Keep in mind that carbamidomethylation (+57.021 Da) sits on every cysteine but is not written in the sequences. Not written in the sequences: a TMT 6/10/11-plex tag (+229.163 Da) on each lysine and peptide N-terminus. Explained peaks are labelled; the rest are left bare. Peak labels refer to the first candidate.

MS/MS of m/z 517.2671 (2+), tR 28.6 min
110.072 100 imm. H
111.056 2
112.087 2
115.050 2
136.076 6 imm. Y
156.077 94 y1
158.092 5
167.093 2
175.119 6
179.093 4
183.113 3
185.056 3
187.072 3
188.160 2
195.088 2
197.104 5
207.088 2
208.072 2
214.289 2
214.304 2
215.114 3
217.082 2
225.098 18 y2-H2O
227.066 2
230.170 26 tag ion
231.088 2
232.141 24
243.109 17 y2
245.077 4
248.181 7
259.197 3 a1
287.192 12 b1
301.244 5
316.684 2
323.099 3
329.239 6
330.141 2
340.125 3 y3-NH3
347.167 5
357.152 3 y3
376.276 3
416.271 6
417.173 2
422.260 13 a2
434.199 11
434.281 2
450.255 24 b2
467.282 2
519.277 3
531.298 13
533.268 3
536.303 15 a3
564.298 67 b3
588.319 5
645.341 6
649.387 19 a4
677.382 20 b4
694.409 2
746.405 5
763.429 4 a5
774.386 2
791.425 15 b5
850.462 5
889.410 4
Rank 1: GYNLNSH (prob. 98%)
Modifications: only the fixed ones
Calculated monoisotopic mass: 1032.5191 Da
Error: +0.5 ppm
Bond coverage: 6 of 6
Source protein: Glutaredoxin-1 (fulmal4, Q7KXR4)
Location: 41-47
Protein's organism: Plasmodium falciparum
Precursor neutral mass: 1032.520 Da
Specificity: one end was not made by the enzyme

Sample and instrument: Source species: Plasmodium falciparum. Recorded for this sample: run type: fraction series; material: live cells; treatment: SC83288 dose series and vehicle (DMSO); thermal challenge temperature: 37 °C; TMT channels: 10-point SC83288 concentration range and DMSO; fraction: 8. Protease: trypsin. Tandem mass spectra were obtained on Q Exactive by means of HCD fragmentation.